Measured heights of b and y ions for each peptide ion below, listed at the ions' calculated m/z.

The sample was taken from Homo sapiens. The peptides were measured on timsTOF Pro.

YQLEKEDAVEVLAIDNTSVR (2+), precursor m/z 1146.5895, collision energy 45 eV
Mz 662.351 Int 630 (b5)
Mz 691.337 Int 999 (y6)
Mz 791.393 Int 782 (b6)
Mz 875.458 Int 510 (y8)
Mz 977.457 Int 467 (b8)
Mz 1076.526 Int 597 (b9)
Mz 1216.653 Int 576 (y11)
Mz 1315.722 Int 858 (y12)

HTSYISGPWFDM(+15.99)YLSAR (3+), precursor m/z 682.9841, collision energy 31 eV
Mz 333.188 Int 806 (y3)
Mz 446.272 Int 663 (y4)
Mz 489.209 Int 542 (b4)
Mz 602.293 Int 407 (b5)
Mz 602.776 Int 849 (y9^2)
Mz 609.336 Int 357 (y5)
Mz 679.814 Int 999 (y11^2)
Mz 689.325 Int 671 (b6)
Mz 719.808 Int 720 (b12^2)
Mz 746.347 Int 428 (b7)
Mz 756.371 Int 564 (y6)
Mz 871.398 Int 521 (y7)
Mz 955.443 Int 471 (y16^2)
Mz 1018.466 Int 435 (y8)
Mz 1029.479 Int 414 (b9)
Mz 1176.547 Int 763 (b10)
Mz 1291.574 Int 164 (b11)

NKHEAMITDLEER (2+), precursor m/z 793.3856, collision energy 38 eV
Mz 243.145 Int 455 (b2)
Mz 304.162 Int 999 (y2)
Mz 380.204 Int 487 (b3)
Mz 509.247 Int 474 (b4)
Mz 546.288 Int 333 (y4)
Mz 580.284 Int 640 (b5)
Mz 661.315 Int 243 (y5)
Mz 711.324 Int 493 (b6)
Mz 762.363 Int 653 (y6)
Mz 824.408 Int 365 (b7)
Mz 875.447 Int 384 (y7)
Mz 925.456 Int 397 (b8)
Mz 1006.487 Int 781 (y8)
Mz 1040.483 Int 442 (b9)
Mz 1077.525 Int 301 (y9)
Mz 1153.567 Int 762 (b10)
Mz 1206.567 Int 435 (y10)
Mz 1343.626 Int 320 (y11)